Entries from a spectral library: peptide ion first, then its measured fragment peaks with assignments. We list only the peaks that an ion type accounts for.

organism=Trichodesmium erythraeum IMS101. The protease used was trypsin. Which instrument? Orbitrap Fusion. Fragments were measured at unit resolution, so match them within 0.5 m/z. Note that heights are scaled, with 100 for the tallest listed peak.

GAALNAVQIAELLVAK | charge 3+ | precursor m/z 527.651
147.2 11 y1
157.2 63 b4++
200.2 34 b3 or y2-H2O
218.3 26 y2
285.2 23 a4
299.2 30 y3-H2O
313.3 45 b4
317.3 35 y3
399.3 11 a5
410.2 15 b5-NH3
413.3 16 y4-NH3
427.3 50 b5
430.3 30 y4
481.2 37 b6-NH3
498.3 41 b6
499.3 10 b6 isotope
543.4 36 y5
544.4 10 y5 isotope
580.3 26 b7-NH3
597.3 24 b7
654.4 12 y6-H2O
672.4 45 y6
673.4 16 y6 isotope
725.4 19 b8
743.5 100 y7
744.4 41 y7 isotope
856.5 50 y8
857.5 26 y8 isotope
984.5 29 y9
985.6 16 y9 isotope
1083.6 9 y10
P(correct): 99%

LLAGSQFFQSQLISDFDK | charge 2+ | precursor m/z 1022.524
147.0 31 y1
199.1 44 a2
227.2 33 b2
262.1 37 y2
327.2 22 a4
355.2 33 b4
409.2 40 y3
414.2 30 a5
524.2 26 y4
611.2 100 y5
612.3 37 y5 isotope
724.4 57 y6
837.5 30 y7
965.4 19 y8
1052.5 42 y9
1053.5 28 y9 isotope
1163.5 24 y10-NH3
1327.6 29 y11
1328.5 28 y11 isotope
P(correct): 99%

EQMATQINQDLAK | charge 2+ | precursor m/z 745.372
147.1 51 y1
230.2 36 a2
240.1 100 b2-H2O
258.2 78 b2
331.2 36 y3
371.1 76 b3-H2O
389.1 31 b3
442.2 33 b4-H2O
446.3 31 y4
688.3 74 y6
689.3 30 b6
801.3 71 y7
911.5 25 y8-H2O
1030.5 88 y9
1101.6 63 y10
1102.6 26 y10 isotope
1232.5 46 y11
P(correct): 99%